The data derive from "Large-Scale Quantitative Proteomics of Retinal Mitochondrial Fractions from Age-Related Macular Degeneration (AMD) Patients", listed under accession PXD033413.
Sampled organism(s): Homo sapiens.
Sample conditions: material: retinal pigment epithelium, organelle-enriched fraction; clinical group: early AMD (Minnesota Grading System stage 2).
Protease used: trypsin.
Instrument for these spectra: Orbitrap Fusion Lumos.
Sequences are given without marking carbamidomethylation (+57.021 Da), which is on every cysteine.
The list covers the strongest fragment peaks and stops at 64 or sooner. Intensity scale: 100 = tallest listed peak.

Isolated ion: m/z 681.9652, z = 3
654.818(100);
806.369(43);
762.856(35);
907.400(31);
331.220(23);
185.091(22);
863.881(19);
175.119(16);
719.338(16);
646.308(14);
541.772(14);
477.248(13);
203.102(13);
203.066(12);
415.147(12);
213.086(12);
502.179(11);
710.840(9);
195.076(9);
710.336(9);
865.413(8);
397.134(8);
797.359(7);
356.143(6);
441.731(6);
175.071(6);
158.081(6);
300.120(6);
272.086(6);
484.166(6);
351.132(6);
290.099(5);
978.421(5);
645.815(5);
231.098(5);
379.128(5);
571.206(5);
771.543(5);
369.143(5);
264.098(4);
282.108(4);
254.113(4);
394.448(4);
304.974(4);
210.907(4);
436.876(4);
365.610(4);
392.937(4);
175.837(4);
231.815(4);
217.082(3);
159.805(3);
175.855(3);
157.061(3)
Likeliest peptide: ETSDSSEPEEAPHTTDRR
Confidence: confident, 99%
Modifications: none
Molecular formula: C80H126N26O37
Precursor mass error: -1.9 ppm
From protein: Rab effector MyRIP (MYRIP, Q8NFW9)
Position in protein: 506-523
Protein's organism: Homo sapiens
Assigned peaks:
- 157.06: int SS-H2O
- 175.07: int SS
- 175.12: y1
- 203.07: int SD
- 203.10: a2
- 213.09: b2-H2O
- 217.08: int SE
- 231.10: b2
- 272.09: int SDS-H2O
- 290.10: int SDS
- 300.12: b3-H2O
- 331.22: y2
- 356.14: int EPE
- 415.15: b4-H2O
- 441.73: y7^2+
- 477.25: y8^2+
- 502.18: b5-H2O
- 541.77: y9^2+
- 645.82: y11-H2O^2+
- 646.31: y11-NH3^2+
- 654.82: y11^2+
- 710.34: y12-H2O^2+
- 710.84: y12-H2O^2+ 13C
- 719.34: y12^2+
- 762.86: y13^2+
- 797.36: y14-H2O^2+
- 806.37: y14^2+
- 863.88: y15^2+
- 907.40: y16^2+